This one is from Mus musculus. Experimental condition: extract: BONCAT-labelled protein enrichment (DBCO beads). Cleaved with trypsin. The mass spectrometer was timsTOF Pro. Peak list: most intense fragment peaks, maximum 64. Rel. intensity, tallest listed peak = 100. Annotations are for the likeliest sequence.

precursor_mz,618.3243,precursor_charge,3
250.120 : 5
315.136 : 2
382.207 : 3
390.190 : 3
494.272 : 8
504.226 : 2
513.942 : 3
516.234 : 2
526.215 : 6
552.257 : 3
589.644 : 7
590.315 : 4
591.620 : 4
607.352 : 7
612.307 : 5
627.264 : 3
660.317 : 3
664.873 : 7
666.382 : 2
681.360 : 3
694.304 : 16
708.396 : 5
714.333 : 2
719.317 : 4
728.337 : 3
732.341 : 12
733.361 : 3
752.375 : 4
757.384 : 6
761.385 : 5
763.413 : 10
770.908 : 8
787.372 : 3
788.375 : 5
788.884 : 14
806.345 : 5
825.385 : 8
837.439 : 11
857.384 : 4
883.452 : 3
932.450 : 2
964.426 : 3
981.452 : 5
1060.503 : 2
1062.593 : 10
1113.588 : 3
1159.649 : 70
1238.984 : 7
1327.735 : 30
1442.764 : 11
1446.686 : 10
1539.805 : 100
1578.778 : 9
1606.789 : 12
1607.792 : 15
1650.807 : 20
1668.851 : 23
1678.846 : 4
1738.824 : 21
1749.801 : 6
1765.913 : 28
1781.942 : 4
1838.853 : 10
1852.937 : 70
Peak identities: 494.272 -> y4; 607.352 -> y5; 708.396 -> y6; 837.439 -> y7; 1062.593 -> y9; 1159.649 -> y10; 1327.735 -> y12; 1442.764 -> y13; 1539.805 -> y14; 513.942 -> y14+++; 1668.851 -> y15; 1765.913 -> y16; 883.452 -> y16++; 526.215 -> b5; 694.304 -> b7; 1607.792 -> b15; 1678.846 -> b16; 612.307 -> precursor-H2O+++; 1852.937 -> precursor; 666.382 -> internal-PPKETL
First choice: SPEPDPAPPKETLTFAR
Estimated probability: 0.99
Calculated mass: 1851.9367 Da
Error: +7.8 ppm
Bonds covered: 13 of 16
Source protein: Centrosomal protein of 170 kDa protein B (Cep170b, Q80U49)
Residues the ladder does not order: P6-A7, P9-K10, T14-F15